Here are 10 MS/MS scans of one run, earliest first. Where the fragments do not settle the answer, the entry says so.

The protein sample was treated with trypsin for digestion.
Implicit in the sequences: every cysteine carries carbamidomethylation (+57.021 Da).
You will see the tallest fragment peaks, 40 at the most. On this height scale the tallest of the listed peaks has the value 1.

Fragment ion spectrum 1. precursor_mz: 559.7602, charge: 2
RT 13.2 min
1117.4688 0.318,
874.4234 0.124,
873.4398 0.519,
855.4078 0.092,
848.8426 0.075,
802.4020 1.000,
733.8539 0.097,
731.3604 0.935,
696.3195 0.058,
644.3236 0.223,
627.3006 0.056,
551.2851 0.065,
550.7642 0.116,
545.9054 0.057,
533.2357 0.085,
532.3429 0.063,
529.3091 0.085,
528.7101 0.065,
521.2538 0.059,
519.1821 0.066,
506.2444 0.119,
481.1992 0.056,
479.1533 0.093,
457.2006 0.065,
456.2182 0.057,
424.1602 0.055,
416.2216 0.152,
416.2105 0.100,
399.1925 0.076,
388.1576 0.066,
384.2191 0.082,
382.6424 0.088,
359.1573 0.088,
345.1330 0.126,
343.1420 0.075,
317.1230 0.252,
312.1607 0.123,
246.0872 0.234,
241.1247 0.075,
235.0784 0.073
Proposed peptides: {"GGMAASDLGPSR": 0.99}
Molecular formula: C44H75N15O17S | Calculated mass: 1117.5186 Da
Labelled peaks: 802.4020 -> y_8; 731.3604 -> y_7; 873.4398 -> y_9; 317.1230 -> b_4; 246.0872 -> b_3; 644.3236 -> y_6; 416.2216 -> y_4; 550.7642 -> prec-18(2+); 855.4078 -> y_9-18; 529.3091 -> y_5; 399.1925 -> y_4-17; 388.1576 -> b_5; 627.3006 -> y_6-17

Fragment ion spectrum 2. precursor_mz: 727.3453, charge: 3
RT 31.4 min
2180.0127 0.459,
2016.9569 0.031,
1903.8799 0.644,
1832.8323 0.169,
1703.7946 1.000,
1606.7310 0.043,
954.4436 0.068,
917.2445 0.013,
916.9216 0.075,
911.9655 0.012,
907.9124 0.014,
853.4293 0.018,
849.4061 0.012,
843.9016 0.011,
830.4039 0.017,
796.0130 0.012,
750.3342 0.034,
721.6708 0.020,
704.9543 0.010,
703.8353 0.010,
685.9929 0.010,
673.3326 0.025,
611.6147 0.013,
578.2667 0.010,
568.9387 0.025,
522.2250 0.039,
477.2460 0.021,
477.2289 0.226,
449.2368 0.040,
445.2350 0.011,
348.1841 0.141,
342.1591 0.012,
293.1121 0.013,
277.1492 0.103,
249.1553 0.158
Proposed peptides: {"YIAEPGGSVRDDAVIDTCNK": 0.90}
Molecular formula: C91H146N26O34S | Calculated mass: 2179.0215 Da
Labelled peaks: 1703.7946 -> y_16; 1903.8799 -> y_18; 2180.0127 -> prec; 477.2289 -> b_4; 1832.8323 -> y_17; 249.1553 -> a_2; 348.1841 -> b_3; 277.1492 -> b_2; 916.9216 -> y_17(2+); 1606.7310 -> y_15; 449.2368 -> a_4; 522.2250 -> y_4; 750.3342 -> y_6; 2016.9569 -> y_19; 721.6708 -> prec-17(3+); 907.9124 -> y_17-18(2+); 611.6147 -> y_17(3+); 849.4061 -> y_7; 843.9016 -> y_16-17(2+)

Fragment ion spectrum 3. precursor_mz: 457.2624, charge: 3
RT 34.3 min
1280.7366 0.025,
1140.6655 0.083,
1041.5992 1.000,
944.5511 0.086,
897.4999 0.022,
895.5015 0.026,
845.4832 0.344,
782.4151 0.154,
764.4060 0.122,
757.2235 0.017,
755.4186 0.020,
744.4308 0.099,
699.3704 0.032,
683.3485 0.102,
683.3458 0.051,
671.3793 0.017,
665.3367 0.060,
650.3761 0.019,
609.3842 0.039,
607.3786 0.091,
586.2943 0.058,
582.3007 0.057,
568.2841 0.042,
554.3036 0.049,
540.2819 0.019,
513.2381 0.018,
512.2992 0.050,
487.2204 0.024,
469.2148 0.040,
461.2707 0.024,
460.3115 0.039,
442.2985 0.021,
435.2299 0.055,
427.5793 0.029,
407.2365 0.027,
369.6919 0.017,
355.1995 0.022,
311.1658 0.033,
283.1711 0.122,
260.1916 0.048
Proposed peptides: {"AGTVPVTHFTVIK": 0.99}
Molecular formula: C64H104N16O17 | Calculated mass: 1368.7765 Da
Labelled peaks: 1041.5992 -> y_9; 845.4832 -> y_7; 683.3485 -> int. PVTHFT; 744.4308 -> y_6; 607.3786 -> y_5; 944.5511 -> y_8; 1140.6655 -> y_10; 582.3007 -> int. PVTHF; 435.2299 -> int. PVTH; 512.2992 -> y_9-18(2+); 260.1916 -> y_2; 460.3115 -> y_4; 311.1658 -> b_4-18; 1280.7366 -> y_12-18; 461.2707 -> int. FTVI; 442.2985 -> y_4-18

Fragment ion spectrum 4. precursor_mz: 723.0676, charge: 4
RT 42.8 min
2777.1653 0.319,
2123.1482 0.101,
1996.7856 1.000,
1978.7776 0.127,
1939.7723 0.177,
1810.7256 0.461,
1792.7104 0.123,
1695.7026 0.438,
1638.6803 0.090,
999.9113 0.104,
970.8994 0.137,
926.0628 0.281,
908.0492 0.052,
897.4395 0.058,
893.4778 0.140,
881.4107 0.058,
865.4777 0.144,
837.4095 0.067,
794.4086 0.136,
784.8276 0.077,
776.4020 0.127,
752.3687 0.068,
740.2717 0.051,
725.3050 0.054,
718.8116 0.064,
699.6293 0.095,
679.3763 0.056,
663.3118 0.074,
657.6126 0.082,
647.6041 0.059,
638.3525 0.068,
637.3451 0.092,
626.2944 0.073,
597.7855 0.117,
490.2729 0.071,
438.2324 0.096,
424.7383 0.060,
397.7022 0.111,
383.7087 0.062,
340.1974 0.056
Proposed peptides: {"IGATHGGISVGEDGATHQCCEDFALMR": 0.90}
Molecular formula: C118H185N37O42S3 | Calculated mass: 2888.2640 Da
Labelled peaks: 1996.7856 -> y_17; 1810.7256 -> y_15; 1695.7026 -> y_14; 926.0628 -> y_26(3+); 1939.7723 -> y_16; 865.4777 -> a_10; 893.4778 -> b_10; 794.4086 -> b_9; 1978.7776 -> y_17-18; 776.4020 -> b_9-18; 1792.7104 -> y_15-18; 597.7855 -> b_13(2+); 397.7022 -> b_9(2+); 438.2324 -> b_10-18(2+); 637.3451 -> y_5; 1638.6803 -> y_13; 626.2944 -> b_14(2+); 490.2729 -> y_4; 638.3525 -> y_5 M+1; 752.3687 -> y_6; 718.8116 -> prec-17(4+); 881.4107 -> y_7

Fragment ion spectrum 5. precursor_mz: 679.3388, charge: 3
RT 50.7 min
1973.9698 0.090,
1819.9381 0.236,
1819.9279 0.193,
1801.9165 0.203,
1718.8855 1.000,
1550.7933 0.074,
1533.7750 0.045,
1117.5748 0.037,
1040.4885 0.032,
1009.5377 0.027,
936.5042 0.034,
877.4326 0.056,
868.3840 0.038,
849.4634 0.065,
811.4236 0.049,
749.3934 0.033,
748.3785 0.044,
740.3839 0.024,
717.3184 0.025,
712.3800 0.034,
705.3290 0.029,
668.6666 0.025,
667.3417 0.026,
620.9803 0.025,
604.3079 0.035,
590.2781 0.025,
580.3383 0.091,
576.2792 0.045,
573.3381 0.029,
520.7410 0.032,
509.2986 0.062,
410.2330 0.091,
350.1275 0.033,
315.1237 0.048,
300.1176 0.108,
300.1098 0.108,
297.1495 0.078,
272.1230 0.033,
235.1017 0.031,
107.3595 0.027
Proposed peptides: {"DTTPAQIVAVYENTEKEK": 0.90}
Molecular formula: C88H142N22O33 | Calculated mass: 2035.0110 Da
Labelled peaks: 1718.8855 -> y_15; 1819.9381 -> y_16; 1801.9165 -> y_16-18; 300.1176 -> b_3-18; 580.3383 -> int. PAQIVA; 1550.7933 -> y_13; 877.4326 -> y_7; 811.4236 -> y_14(2+); 1533.7750 -> y_13-17; 748.3785 -> y_6; 520.7410 -> y_8(2+); 1040.4885 -> y_8

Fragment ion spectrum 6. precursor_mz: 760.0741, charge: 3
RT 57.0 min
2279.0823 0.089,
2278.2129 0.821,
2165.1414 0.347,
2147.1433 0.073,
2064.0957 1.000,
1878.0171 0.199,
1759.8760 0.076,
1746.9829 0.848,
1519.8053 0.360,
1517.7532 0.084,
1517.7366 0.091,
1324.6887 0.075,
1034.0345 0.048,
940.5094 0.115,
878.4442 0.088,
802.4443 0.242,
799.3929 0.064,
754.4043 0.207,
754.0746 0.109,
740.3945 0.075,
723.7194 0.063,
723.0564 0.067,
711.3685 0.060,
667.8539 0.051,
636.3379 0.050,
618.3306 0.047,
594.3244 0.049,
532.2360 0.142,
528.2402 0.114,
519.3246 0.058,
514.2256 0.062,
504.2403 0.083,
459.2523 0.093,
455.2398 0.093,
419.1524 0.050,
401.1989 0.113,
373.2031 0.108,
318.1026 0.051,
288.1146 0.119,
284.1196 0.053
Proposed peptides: {"LTGEMPLVLHGGTGIPADMIKK": 0.90}
Molecular formula: C101H172N26O29S2 | Calculated mass: 2277.2225 Da
Labelled peaks: 2064.0957 -> y_20; 1746.9829 -> y_17; 2278.2129 -> prec; 1519.8053 -> y_15-17; 2165.1414 -> y_21; 802.4443 -> y_7; 754.4043 -> prec-17(3+); 1878.0171 -> y_18; 532.2360 -> b_5; 288.1146 -> int. TGE; 528.2402 -> int. PADMI; 401.1989 -> b_4; 754.0746 -> prec-18(3+); 373.2031 -> a_4; 504.2403 -> a_5; 1759.8760 -> b_18; 1324.6887 -> y_13; 2147.1433 -> y_21-18; 514.2256 -> b_5-18; 519.3246 -> y_4; 284.1196 -> int. PAD; 419.1524 -> int. TGEM; 594.3244 -> y_12(2+)

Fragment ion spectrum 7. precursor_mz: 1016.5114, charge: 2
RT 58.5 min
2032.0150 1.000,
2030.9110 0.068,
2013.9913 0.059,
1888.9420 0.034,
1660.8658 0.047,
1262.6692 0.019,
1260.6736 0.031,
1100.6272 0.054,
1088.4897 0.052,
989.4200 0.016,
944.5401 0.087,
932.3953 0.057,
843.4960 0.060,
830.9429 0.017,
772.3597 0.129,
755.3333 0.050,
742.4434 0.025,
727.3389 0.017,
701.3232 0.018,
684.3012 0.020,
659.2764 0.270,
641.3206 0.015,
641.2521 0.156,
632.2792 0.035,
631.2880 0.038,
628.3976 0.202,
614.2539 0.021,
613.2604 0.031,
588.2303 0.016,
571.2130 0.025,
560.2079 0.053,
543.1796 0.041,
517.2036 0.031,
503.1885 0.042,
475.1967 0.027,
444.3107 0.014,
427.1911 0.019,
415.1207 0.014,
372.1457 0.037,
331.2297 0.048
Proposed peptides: {"AANDMGVICGVTTNPSLIAK": 0.99}
Molecular formula: C85H146N24O29S2 | Calculated mass: 2031.0129 Da
Labelled peaks: 2032.0150 -> prec; 659.2764 -> b_7; 628.3976 -> y_6; 772.3597 -> b_8; 944.5401 -> y_9; 843.4960 -> y_8; 932.3953 -> b_9; 1100.6272 -> y_11; 560.2079 -> b_6; 1088.4897 -> b_11; 755.3333 -> b_8-17; 331.2297 -> y_3; 1660.8658 -> y_16; 503.1885 -> b_5; 543.1796 -> b_6-17; 631.2880 -> a_7; 372.1457 -> b_4; 1260.6736 -> y_12; 475.1967 -> a_5; 742.4434 -> y_7; 830.9429 -> y_16(2+); 989.4200 -> b_10; 444.3107 -> y_4

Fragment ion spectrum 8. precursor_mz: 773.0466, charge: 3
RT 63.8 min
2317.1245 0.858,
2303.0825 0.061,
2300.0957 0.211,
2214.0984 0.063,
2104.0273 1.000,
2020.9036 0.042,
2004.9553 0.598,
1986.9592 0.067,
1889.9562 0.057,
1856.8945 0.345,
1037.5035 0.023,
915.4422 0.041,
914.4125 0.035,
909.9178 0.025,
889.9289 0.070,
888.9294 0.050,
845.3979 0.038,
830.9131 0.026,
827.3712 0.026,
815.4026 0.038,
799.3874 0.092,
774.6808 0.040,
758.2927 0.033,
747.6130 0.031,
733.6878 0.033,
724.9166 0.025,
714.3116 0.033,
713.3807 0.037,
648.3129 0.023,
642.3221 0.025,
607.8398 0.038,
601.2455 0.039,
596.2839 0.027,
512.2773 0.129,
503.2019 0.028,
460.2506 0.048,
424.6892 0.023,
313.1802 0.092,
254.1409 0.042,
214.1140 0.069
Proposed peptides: {"NVVFGIRPEDIYDSAEHLDK": 0.90}
Molecular formula: C103H157N27O34 | Calculated mass: 2316.1386 Da
Labelled peaks: 2104.0273 -> y_18; 2317.1245 -> prec; 2004.9553 -> y_17; 512.2773 -> y_4; 313.1802 -> b_3; 799.3874 -> y_7; 214.1140 -> b_2; 460.2506 -> b_4; 914.4125 -> y_8

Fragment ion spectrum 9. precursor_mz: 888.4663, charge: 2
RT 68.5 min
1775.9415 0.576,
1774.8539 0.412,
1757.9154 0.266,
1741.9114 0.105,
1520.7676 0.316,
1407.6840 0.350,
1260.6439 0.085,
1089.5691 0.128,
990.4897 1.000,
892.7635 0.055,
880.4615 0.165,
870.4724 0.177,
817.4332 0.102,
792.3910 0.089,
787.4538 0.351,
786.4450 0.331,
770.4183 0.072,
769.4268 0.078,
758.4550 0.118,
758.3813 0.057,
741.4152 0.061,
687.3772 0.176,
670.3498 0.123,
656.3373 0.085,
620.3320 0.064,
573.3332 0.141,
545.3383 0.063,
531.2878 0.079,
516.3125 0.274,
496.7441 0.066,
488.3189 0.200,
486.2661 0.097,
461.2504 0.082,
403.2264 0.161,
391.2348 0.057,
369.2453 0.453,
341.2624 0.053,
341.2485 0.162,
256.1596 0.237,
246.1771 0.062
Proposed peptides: {"AALIFGNVTPGDAGTLMK": 0.99}
Molecular formula: C79H130N20O24S | Calculated mass: 1774.9288 Da
Labelled peaks: 990.4897 -> y_10; 369.2453 -> b_4; 1407.6840 -> y_14; 786.4450 -> b_8; 1520.7676 -> y_15; 516.3125 -> b_5; 256.1596 -> b_3; 488.3189 -> a_5; 870.4724 -> b_9-17; 687.3772 -> b_7; 573.3332 -> b_6; 1089.5691 -> y_11; 670.3498 -> b_7-17; 758.4550 -> a_8; 817.4332 -> y_16(2+); 792.3910 -> y_8; 1260.6439 -> y_13; 531.2878 -> y_5-18; 769.4268 -> b_8-17; 620.3320 -> y_6; 545.3383 -> a_6; 391.2348 -> y_3

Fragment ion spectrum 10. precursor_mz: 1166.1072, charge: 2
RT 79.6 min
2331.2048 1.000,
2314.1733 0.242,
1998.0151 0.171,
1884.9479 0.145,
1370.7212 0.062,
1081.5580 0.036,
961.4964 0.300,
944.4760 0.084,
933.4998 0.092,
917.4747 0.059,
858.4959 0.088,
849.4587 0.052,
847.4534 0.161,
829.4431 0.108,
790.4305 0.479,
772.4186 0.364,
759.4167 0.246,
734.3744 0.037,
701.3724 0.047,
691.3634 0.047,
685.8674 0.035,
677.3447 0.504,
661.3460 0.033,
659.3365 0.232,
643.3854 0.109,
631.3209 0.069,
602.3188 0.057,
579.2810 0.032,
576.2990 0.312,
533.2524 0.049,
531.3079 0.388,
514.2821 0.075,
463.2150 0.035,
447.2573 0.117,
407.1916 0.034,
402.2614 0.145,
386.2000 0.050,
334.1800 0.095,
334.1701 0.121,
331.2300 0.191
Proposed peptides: {"AVYIETLGNPNSDVVDIEAIAK": 0.50, "AVYIETLGNPNSDVVDIEALAK": 0.50}
Leucine and isoleucine cannot be told apart here.
Labelled peaks (best match): 2331.2048 -> prec; 677.3447 -> b_6; 790.4305 -> b_7; 531.3079 -> y_5; 772.4186 -> b_7-18; 576.2990 -> b_5; 961.4964 -> b_9; 759.4167 -> y_7; 659.3365 -> b_6-18; 331.2300 -> y_3; 1998.0151 -> y_19; 847.4534 -> b_8; 402.2614 -> y_4; 1884.9479 -> y_18; 447.2573 -> b_4; 829.4431 -> b_8-18; 334.1800 -> b_3; 933.4998 -> a_9; 858.4959 -> y_8; 944.4760 -> b_9-17; 514.2821 -> y_5-17; 1370.7212 -> y_13; 386.2000 -> int. TLGN; 734.3744 -> y_14-17(2+); 685.8674 -> y_13(2+)